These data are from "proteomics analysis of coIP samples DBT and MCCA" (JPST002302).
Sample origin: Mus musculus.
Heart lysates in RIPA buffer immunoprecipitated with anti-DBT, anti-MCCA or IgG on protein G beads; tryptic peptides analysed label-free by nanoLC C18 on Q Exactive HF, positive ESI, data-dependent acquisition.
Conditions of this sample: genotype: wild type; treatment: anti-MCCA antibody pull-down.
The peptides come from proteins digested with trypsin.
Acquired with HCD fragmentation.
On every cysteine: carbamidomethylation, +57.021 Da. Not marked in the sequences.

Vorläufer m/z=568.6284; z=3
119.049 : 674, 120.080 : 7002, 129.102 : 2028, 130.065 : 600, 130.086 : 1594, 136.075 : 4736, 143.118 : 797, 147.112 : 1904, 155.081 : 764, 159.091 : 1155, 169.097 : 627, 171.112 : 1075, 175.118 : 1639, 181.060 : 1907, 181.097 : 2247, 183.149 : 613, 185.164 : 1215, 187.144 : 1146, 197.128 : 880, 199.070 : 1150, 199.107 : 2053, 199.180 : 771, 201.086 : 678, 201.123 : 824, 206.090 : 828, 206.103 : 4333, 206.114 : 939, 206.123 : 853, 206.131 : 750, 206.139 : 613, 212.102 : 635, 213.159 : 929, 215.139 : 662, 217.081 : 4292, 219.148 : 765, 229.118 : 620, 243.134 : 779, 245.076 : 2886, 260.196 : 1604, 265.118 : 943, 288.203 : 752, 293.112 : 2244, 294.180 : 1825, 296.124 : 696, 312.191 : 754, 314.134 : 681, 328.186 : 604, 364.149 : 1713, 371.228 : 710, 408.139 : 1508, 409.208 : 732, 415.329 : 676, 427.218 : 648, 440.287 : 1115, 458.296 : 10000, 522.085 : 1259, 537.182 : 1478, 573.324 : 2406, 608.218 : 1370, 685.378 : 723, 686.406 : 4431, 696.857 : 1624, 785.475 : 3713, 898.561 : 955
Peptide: DEYEAPTIVLDPTIK
How sure: 99%
Mods: none; Molecular formula: C77H122N16O27; Calculated monoisotopic mass: 1702.8665 Da; Error: -1.9 ppm; Bond coverage: 11 of 14; Organism: Mus musculus; Observed mass: 1702.863 Da; Order not shown by the fragments: D1-E2, P6-T7, P12-T13
Fragment ions: {"129.10": "y1-18", "130.09": "y1-17", "136.08": "Imm-Y", "147.11": "y1", "169.10": "int. AP", "171.11": "int. PT-28", "181.10": "int. PT-18", "185.16": "int. IV-28", "187.14": "int. TI-28", "197.13": "int. TI-18", "199.11": "int. PT", "201.09": "int. EA", "201.12": "int. LD-28", "213.16": "int. IV", "215.14": "int. TI", "217.08": "a2", "229.12": "int. LD", "245.08": "b2", "260.20": "y2", "265.12": "int. EY-28", "293.11": "int. EY", "294.18": "int. PTI-18", "296.12": "int. DPT-18", "312.19": "int. PTI", "314.13": "int. DPT", "328.19": "int. VLD", "364.15": "int. YEA", "408.14": "b3", "427.22": "int. LDPT", "440.29": "y4-18", "458.30": "y4", "537.18": "b4", "573.32": "y5", "608.22": "b5", "686.41": "y6", "785.48": "y7", "898.56": "y8"}